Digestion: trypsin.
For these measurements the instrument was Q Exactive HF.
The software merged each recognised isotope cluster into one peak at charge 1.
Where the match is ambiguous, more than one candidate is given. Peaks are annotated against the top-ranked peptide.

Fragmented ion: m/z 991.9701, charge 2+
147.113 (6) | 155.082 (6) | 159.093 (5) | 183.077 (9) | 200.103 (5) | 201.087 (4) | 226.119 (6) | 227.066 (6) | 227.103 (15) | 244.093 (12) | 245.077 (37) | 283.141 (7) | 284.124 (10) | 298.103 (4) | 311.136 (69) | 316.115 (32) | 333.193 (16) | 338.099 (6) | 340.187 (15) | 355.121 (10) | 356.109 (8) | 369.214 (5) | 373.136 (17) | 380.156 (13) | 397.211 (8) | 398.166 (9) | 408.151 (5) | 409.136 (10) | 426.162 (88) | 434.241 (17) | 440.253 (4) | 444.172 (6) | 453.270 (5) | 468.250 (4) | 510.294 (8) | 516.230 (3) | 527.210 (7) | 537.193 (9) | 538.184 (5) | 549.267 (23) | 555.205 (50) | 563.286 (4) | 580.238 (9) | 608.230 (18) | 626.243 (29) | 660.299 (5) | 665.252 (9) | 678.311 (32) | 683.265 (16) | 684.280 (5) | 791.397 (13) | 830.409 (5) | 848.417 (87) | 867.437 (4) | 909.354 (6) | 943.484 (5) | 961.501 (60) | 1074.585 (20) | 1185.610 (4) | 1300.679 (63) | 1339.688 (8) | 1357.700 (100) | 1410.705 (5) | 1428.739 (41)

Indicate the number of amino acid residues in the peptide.
18 residues.

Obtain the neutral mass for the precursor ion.
In daltons, 1981.926, from (m/z − 1.00728) × 2.

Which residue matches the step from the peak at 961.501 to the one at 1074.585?
The gap is 113.084, which matches leucine or isoleucine (L/I), residue mass 113.084.

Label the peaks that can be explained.
147.113 = y1 +K; 333.193 = y2 +W; 434.241 = y3 +T; 549.267 = y4 +D; 678.311 = y5 +E; 791.397 = y6 +L; 848.417 = y7 +G; 961.501 = y8 +L; 1074.585 = y9 +I; 1300.679 = y11 +PE; 1357.700 = y12 +G; 1428.739 = y13 +A; 183.077 = b2 +[Gln->pyro-Glu]-QA; 311.136 = b3 +Q; 426.162 = b4 +D; 555.205 = b5 +E; 626.243 = b6 +A; 683.265 = b7 +G; 909.354 = b9 +PE; 660.299 = y5-H2O; 830.409 = y7-H2O; 943.484 = y8-H2O; 1185.610 = y10-H2O; 1339.688 = y12-H2O; 408.151 = b4-H2O; 409.136 = b4-NH3; 537.193 = b5-H2O; 538.184 = b5-NH3; 608.230 = b6-H2O; 665.252 = b7-H2O; 155.082 = a2; 283.141 = a3; 398.166 = a4; 527.210 = a5; 200.103 = int(AQ); 201.087 = int(EA); 226.119 = int(AGP); 227.066 = int(DE-H2O); 227.103 = int(PE); 244.093 = int(QD); 245.077 = int(DE); 284.124 = int(GPE); 298.103 = int(DEA-H2O); 316.115 = int(DEA); 340.187 = int(PEI); 373.136 = int(QDE); 397.211 = int(GPEI); 444.172 = int(AQDE); 453.270 = int(PEIL); 510.294 = int(PEILG); 159.093 = immonium W

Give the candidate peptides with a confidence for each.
{"[Gln->pyro-Glu]-QAQDEAGPEILGLEDTWK": "confident, 99%"}

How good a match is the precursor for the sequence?
Error in ppm: -0.6 (calculated m/z 991.9707).

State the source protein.
BCAS2 protein (SMACR_03234, A0A8S8ZWN6), residues 180 to 197.